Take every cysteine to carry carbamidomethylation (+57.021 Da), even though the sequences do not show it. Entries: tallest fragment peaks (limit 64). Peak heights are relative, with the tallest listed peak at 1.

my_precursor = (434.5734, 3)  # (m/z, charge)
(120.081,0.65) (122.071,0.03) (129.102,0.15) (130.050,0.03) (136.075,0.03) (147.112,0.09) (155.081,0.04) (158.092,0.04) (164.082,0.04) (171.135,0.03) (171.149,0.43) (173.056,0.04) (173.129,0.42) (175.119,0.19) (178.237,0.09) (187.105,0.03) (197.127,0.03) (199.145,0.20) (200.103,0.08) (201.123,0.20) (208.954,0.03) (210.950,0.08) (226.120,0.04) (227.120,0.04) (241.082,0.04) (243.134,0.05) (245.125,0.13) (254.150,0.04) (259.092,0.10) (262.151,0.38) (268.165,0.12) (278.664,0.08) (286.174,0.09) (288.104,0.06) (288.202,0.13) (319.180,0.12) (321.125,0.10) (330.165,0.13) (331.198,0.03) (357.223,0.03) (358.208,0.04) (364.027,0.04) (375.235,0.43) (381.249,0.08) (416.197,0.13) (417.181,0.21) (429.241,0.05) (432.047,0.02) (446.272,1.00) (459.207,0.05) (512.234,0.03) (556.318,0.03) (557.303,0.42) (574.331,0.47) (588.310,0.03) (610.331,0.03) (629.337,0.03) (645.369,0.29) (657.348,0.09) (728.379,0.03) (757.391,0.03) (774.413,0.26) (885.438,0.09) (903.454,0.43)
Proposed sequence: VVSLEEAQALSR (99%)
Modified residues: none
Intensity explained: 73%
Backbone bonds with an ion: 10 of 11
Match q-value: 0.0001
Precursor neutral mass: 1300.698 Da
Residues the ladder does not order: none
Peak annotations: y1-NH3 158.092, a2 171.149, int SL-CO 173.129, y1 175.119, b2 199.145, int AQ 200.103, int SL 201.123, int EE-H2O 241.082, int LE 243.134, y2-NH3 245.125, int EE 259.092, y2 262.151, b3-H2O 268.165, y5-H2O++ 278.664, b3 286.174, int SLE 330.165, y3-H2O 357.223, y3-NH3 358.208, y3 375.235, b4-H2O 381.249, y4-NH3 429.241, y4 446.272, int SLEE 459.207, y5-H2O 556.318, y5-NH3 557.303, y5 574.331, y6 645.369, b6 657.348, b7 728.379, y7-NH3 757.391, y7 774.413, y8-H2O 885.438, y8 903.454

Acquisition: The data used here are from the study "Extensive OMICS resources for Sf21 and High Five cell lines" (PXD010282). Organisms in this study: Spodoptera frugiperda and Trichoplusia ni. Experimental condition: strain: High Five; material: cells; extract: tryptic peptides, high pH reversed-phase prefractionated; method: MaxQuant Andromeda peak list, HCD FTMS. Digestion protease: trypsin. These are deconvoluted peaks, so an ion of higher charge, the precursor included, can appear at its 1+ m/z.